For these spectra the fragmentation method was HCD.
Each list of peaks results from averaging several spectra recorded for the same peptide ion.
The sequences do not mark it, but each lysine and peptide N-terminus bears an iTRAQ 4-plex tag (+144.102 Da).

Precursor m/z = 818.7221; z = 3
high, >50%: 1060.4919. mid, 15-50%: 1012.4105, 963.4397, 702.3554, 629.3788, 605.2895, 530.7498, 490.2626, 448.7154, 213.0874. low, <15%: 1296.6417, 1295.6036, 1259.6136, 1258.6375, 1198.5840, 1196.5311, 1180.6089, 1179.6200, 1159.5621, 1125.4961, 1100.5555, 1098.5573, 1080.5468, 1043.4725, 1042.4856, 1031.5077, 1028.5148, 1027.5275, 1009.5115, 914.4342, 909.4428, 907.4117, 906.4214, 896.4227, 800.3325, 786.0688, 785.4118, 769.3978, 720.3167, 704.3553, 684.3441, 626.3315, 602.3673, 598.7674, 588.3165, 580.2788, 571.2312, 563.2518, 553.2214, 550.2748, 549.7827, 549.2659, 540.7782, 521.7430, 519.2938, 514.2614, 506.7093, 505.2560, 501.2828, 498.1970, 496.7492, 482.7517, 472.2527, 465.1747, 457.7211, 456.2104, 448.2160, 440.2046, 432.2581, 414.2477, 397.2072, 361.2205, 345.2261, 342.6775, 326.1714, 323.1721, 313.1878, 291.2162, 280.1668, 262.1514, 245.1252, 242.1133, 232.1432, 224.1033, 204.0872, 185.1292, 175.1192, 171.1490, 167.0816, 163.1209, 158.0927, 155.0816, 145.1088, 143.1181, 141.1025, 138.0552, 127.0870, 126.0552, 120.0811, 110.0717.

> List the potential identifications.
  SISSS[+79.9663]NPDLAVVPGSVDDEVSR - high
  SISS[+79.9663]SNPDLAVVPGSVDDEVSR - very low
The site of the modification is ambiguous.

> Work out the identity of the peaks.
ion	m/z
internal PG-CO	127.0870
tag ion	145.1088
internal PG	155.0816
y1-NH3	158.0927
y1	175.1192
internal LA	185.1292
internal PD	213.0874
internal PGS-H2O	224.1033
b1	232.1432
internal PGS	242.1133
y2-NH3	245.1252
y2	262.1514
internal PDL	326.1714
b2	345.2261
y3	361.2205
internal PDLA	397.2072
b3-H2O	414.2477
b3	432.2581
internal PGSVD	456.2104
y4-H2O	472.2527
y4	490.2626
b4-H2O	501.2828
b4	519.2938
y10-H2O(2+)	521.7430
y10(2+)	530.7498
internal PGSVDD	571.2312
y11(2+)	580.2788
b5-H3PO4	588.3165
y5	605.2895
b6-H3PO4	702.3554
y6	720.3167
p-H3PO4(3+)	786.0688
b6	800.3325
y8	906.4214
y8 isotope	907.4117
b8-H3PO4	914.4342
y9	963.4397
b8	1012.4105
b9-H3PO4	1027.5275
b9-H3PO4 isotope	1028.5148
y10-H2O	1042.4856
y10-NH3	1043.4725
y10	1060.4919
b10-H3PO4	1098.5573
b9	1125.4961
y11	1159.5621
b10	1196.5311
y12	1258.6375
b11	1295.6036

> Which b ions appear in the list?
b1, b2, b3, b4, b6, b8, b9, b10 and b11.